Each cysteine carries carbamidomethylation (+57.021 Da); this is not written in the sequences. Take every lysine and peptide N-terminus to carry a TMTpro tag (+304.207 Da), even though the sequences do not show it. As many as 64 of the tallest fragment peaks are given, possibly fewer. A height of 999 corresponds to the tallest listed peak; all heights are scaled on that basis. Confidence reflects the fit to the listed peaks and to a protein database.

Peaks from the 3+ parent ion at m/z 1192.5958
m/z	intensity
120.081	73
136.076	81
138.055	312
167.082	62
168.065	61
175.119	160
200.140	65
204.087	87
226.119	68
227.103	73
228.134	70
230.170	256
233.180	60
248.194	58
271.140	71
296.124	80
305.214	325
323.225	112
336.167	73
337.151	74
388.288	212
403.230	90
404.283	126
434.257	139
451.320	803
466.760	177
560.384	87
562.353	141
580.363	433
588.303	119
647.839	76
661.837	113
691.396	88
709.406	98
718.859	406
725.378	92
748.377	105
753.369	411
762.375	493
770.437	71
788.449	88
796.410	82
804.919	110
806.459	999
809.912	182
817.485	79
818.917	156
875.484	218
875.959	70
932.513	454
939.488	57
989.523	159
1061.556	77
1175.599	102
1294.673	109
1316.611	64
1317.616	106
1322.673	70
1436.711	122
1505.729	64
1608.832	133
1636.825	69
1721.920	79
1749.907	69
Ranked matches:
1. VRQEDENFNSLLQNGVNLNNS[+79.9663]PEEK [very strong, 99%]
Chemical formula: C136[13C]14H242N39[15N]4O55P; Calculated mass: 3574.7550 Da; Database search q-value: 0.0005; Observed mass: 3574.766 Da
Assignments:
- 120.081: immonium F
- 200.140: NL-CO internal
- 227.103: PE internal
- 228.134: NL internal
- 271.140: NGV internal
- 305.214: intact tag
- 404.283: b1
- 451.320: y1
- 466.760: b5^2
- 560.384: b2
- 562.353: y2-H2O
- 580.363: y2
- 588.303: b7^2
- 661.837: b8^2
- 691.396: y3-H2O
- 709.406: y3
- 718.859: b9^2
- 753.369: b10-H2O^2
- 762.375: b10^2
- 788.449: y4-H2O
- 806.459: y4
- 809.912: b11-H2O^2
- 817.485: b4
- 818.917: b11^2
- 875.484: y5-H3PO4
- 932.513: b5
- 939.488: b13^2
- 989.523: y6-H3PO4
- 1061.556: b6
- 1175.599: b7
- 1294.673: a8
- 1322.673: b8
- 1436.711: b9
- 1505.729: b10-H2O
- 1608.832: a11
- 1636.825: b11
- 1721.920: a12
- 1749.907: b12

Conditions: Sample origin: Mus musculus. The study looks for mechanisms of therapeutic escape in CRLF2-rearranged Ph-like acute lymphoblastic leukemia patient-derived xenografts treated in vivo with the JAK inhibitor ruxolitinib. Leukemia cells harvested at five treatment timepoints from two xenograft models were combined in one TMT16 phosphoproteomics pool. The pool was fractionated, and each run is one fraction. Digestion: trypsin. Note that the data were acquired on Q Exactive HF with HCD fragmentation.